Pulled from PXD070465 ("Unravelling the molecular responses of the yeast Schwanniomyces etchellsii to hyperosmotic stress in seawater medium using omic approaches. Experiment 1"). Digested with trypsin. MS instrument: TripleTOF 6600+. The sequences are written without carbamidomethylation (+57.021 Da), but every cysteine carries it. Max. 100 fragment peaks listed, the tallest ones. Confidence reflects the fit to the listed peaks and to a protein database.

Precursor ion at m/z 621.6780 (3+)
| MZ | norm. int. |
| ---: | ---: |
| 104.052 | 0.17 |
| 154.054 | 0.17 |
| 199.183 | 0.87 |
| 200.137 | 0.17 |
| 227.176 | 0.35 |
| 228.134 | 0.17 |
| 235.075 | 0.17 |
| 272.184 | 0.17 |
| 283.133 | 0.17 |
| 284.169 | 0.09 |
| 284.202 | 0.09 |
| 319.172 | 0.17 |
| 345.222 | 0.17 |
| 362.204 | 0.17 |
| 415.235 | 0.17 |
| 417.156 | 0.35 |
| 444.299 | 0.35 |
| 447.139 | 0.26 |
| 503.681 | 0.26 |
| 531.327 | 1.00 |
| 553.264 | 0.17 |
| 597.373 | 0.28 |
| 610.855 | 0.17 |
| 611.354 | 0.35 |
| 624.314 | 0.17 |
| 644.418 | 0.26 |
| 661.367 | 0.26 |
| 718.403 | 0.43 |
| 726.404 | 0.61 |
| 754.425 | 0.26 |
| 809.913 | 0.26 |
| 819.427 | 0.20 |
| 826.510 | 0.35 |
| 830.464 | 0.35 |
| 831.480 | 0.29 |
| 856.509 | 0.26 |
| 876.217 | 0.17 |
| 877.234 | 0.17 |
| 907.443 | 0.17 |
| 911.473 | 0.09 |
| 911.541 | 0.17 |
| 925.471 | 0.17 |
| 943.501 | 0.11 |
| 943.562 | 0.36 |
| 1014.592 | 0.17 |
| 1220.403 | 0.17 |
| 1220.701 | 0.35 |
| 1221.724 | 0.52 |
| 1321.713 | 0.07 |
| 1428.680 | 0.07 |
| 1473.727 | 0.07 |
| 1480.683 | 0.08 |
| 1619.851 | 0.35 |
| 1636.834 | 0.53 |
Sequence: LIEDATPANLVESILHK
Reliability: 90%
PTMs: none
Formula: C83H139N21O27
Monoisotopic mass: 1862.0149 Da
Error: -1.5 ppm
Explained intensity: 32%
Assigned peaks: [(284.17, "y2"), (597.37, "y5"), (726.40, "y6"), (1220.70, "y11"), (610.86, "y11++"), (661.37, "y12++"), (1636.83, "y15"), (227.18, "b2"), (925.47, "b9"), (1619.85, "y15-NH3"), (809.91, "y15-H2O++"), (907.44, "b9-H2O"), (199.18, "a2")]